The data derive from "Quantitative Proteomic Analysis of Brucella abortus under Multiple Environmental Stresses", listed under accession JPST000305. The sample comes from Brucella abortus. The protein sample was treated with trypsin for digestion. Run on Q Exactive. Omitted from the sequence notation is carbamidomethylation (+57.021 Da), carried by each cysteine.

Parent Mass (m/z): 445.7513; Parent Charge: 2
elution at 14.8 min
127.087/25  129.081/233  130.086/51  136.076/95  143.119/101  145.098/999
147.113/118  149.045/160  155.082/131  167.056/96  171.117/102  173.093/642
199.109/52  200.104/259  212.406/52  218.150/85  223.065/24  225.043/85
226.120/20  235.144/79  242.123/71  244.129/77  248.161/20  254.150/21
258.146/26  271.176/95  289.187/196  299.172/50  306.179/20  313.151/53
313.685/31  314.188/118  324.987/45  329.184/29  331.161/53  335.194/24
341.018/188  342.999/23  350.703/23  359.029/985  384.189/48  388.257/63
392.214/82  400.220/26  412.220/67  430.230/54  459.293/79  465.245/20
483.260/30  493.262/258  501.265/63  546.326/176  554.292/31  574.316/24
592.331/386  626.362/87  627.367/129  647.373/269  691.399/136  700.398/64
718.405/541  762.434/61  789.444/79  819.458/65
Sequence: TAATSAVAAK - 0.99
Mods: none
Calculated mass: 889.4869 Da
Mass error: +1.3 ppm
Share of listed intensity explained: 45%
Cleavages seen: 9 of 9
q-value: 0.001
Protein match: Ornithine cyclodeaminase (ocd, Q59175)
Taxon: Brucella abortus
Precursor neutral mass: 889.488 Da
Peak identities:
145.098 → a2
173.093 → b2
718.405 → y8
647.373 → y7
289.187 → y3
546.326 → y6
155.082 → b2-H2O
147.113 → y1
271.176 → y3-H2O
218.150 → y2
789.444 → y9
459.293 → y5
244.129 → b3
700.398 → y8-H2O
388.257 → y4
331.161 → int(AATS)
130.086 → y1-NH3
329.184 → int(SAVA)
258.146 → int(SAV)
350.703 → y8-H2O^2+
226.120 → b3-H2O